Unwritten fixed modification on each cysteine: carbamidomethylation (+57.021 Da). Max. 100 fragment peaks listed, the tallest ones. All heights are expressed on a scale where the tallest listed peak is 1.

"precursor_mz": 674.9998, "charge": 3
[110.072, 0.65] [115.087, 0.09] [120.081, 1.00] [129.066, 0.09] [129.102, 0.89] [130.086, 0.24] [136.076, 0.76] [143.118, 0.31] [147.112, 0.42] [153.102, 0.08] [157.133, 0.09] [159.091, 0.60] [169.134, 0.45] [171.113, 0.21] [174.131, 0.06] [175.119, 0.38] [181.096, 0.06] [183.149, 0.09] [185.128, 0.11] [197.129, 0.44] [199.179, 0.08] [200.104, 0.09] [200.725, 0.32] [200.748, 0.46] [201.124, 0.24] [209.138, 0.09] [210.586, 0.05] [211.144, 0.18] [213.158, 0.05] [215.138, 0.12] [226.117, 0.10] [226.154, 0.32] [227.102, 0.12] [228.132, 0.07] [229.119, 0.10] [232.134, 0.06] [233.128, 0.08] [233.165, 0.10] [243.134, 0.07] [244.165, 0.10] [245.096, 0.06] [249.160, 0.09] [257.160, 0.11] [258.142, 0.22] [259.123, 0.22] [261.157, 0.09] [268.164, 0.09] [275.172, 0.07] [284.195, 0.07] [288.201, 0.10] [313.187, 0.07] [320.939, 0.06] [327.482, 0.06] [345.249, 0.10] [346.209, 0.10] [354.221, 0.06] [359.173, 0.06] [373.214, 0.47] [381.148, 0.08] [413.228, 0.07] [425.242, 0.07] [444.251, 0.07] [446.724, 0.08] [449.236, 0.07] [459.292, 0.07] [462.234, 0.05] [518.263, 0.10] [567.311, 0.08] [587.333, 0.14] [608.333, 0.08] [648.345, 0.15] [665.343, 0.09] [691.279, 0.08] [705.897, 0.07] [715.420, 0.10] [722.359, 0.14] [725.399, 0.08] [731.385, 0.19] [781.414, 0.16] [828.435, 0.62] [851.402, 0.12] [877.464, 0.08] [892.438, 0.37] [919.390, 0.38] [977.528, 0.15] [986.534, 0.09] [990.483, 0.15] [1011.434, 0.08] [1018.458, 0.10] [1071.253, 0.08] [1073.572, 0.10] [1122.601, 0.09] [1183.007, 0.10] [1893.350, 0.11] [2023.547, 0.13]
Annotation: H immonium (110.07) | F immonium (120.08) | Y immonium (136.08) | y1 (175.12) | y2 (288.20) | b3 (381.15) | y8++ (446.72) | y6 (648.35) | b5 (691.28) | y7-CH4SO (731.39) | y8-CH4SO (828.44) | y8 (892.44) | b7 (919.39) | b8 (1018.46)
Match: DHQFYLDVLPM(+15.99)MGTALR
Assignment confidence: 0.95
Chemical formula: C90H139N23O26S2; Monoisotopic mass: 2021.9703 Da; Precursor error: +3.6 ppm; Explained intensity: 30%; Backbone bonds with an ion: 8 of 16; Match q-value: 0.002; Protein match: Scavenger receptor class B member 1 (LOC409228, A0A7M7MW32); Position in protein: 383-399; Organism: Apis mellifera
Apparently also in the isolation window: AVPEIVQYLCEGFGNATR, charge 3, m/z 675.33; its peaks: b2 (171.11) | b3 (268.16) | y5 (518.26) | y7 (722.36) | y8 (851.40) | y9 (1011.43)

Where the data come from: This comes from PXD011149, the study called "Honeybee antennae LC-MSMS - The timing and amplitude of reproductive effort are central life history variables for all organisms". The sample is from Apis mellifera. Digestion enzyme: trypsin. The mass spectrometer was Q Exactive.